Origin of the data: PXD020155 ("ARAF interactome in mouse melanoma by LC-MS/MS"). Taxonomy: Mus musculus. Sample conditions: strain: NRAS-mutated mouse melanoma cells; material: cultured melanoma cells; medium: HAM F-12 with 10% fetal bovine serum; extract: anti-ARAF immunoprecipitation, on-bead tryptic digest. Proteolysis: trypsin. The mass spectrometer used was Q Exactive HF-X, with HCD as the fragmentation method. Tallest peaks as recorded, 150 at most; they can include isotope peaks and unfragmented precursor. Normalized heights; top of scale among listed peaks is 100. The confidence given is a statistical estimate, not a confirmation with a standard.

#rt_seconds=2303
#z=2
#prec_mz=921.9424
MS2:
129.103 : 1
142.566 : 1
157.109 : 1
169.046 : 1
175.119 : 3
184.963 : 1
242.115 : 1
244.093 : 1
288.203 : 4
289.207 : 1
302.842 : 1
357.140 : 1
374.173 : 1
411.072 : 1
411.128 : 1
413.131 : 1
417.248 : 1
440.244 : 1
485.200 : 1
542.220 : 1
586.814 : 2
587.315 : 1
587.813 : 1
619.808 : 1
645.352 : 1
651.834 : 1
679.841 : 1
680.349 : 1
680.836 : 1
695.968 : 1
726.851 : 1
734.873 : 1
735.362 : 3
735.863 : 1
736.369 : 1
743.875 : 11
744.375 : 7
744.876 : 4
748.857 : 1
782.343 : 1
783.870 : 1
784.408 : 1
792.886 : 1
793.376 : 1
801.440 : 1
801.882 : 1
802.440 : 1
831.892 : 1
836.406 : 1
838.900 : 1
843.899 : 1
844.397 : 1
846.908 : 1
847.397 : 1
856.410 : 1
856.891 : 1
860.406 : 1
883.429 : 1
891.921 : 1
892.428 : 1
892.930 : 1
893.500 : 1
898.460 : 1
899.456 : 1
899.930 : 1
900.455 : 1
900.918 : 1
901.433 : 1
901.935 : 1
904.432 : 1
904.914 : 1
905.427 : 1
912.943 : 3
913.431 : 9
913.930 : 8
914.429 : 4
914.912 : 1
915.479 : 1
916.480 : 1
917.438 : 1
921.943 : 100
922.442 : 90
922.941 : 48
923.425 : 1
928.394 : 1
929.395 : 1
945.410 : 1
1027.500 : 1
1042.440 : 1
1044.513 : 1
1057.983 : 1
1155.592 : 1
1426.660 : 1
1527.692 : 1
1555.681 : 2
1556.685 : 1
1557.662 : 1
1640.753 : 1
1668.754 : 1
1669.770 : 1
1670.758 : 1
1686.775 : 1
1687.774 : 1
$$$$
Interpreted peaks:
| m/z | ion |
|---|---|
| 175.119 | y1 +R |
| 288.203 | y2 +L |
| 417.248 | y3 +E |
| 801.440 | y6 +PMR |
| 915.479 | y7 +N |
| 1044.513 | y8 +E |
| 586.814 | y9++ +K |
| 679.841 | y11++ +GE |
| 743.875 | y12++ +Q |
| 242.115 | b2 +[Acetyl]-AQ |
| 357.140 | b3 +D |
| 485.200 | b4 +Q |
| 542.220 | b5 +G |
| 928.394 | b8 +EKE |
| 1042.440 | b9 +N |
| 1555.681 | b13 |
| 1668.754 | b14 +L |
| 157.109 | y1-H2O |
| 784.408 | y6-NH3 |
| 898.460 | y7-NH3 |
| 1027.500 | y8-NH3 |
| 1155.592 | y9-NH3 |
| 734.873 | y12-H2O++ |
| 735.362 | y12-NH3++ |
| 792.886 | y13-NH3++ |
| 856.410 | y14-H2O++ |
| 856.891 | y14-NH3++ |
| 782.343 | b7-NH3 |
| 1527.692 | a13 |
| 912.943 | prec-H2O++ |
| 913.431 | prec-NH3++ |
| 921.943 | prec++ |
| 244.093 | internal QD |
| 289.207 | y2 isotope |
| 587.315 | y9++ isotope |
| 587.813 | y9++ 2nd isotope |
| 735.863 | y12-NH3++ isotope |
| 736.369 | y12-NH3++ 2nd isotope |
| 744.375 | y12++ isotope |
| 744.876 | y12++ 2nd isotope |
| 802.440 | y6 isotope |
| 899.456 | y7-NH3 isotope |
| 913.930 | prec-NH3++ isotope |
| 914.429 | prec-NH3++ 2nd isotope |
| 916.480 | y7 isotope |
| 922.442 | prec++ isotope |
| 922.941 | prec++ 2nd isotope |
| 929.395 | b8 isotope |
| 1556.685 | b13 isotope |
| 1669.770 | b14 isotope |
Call: [Acetyl]-AQDQGEKENPMRELR
ID confidence: confident
Modified residues: acetylation on the N-terminus
Formula: C74H123N25O28S
Precursor mass error: +0.7 ppm
Share of listed intensity explained: 94%
Bond coverage: 11 of 14
Protein: Large ribosomal subunit protein uL5 (Rpl11, Q9CXW4)
Location: 2-16
Organism: Mus musculus
Precursor neutral mass: 1841.870 Da